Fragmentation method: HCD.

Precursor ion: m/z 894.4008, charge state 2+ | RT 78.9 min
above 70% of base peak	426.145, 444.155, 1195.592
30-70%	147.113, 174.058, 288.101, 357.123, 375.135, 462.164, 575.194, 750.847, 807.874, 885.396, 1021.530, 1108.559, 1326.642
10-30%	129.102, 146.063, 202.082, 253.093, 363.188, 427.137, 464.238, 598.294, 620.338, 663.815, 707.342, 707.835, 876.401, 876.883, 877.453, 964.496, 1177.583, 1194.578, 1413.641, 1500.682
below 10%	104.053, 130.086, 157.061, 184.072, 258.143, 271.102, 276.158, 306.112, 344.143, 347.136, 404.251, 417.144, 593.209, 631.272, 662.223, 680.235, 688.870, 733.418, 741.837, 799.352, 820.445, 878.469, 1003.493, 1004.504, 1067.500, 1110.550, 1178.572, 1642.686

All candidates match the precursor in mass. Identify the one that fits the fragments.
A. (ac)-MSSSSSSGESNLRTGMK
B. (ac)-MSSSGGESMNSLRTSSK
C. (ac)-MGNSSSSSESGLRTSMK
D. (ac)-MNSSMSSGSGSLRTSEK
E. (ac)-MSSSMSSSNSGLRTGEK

Candidate D.

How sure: confident
Fragment annotation:
1195.592,y12
444.155,b4-H2O
288.101,b2
1108.559,y11
885.396,precursor-H2O^2+
807.874,y16^2+
1021.530,y10
575.194,b5-H2O
357.123,b3-H2O
174.058,b1
147.113,y1
750.847,y15^2+
1326.642,y13
462.164,b4
375.135,b3
707.342,y14^2+
129.102,y1-H2O
1413.641,y14
964.496,y9
663.815,y13^2+
1500.682,y15
146.063,a1
598.294,y12^2+
1177.583,y12-H2O
620.338,y5
202.082,internal NS
363.188,y3
464.238,y4
276.158,y2
347.136,a3
130.086,y1-NH3
104.053,immonium M
799.352,y16-NH3^2+
820.445,y7
184.072,internal NS-H2O
593.209,b5
1004.504,y10-NH3
1178.572,y12-NH3
680.235,b6
741.837,y15-H2O^2+
662.223,b6-H2O
258.143,y2-H2O
306.112,internal SSM
733.418,y6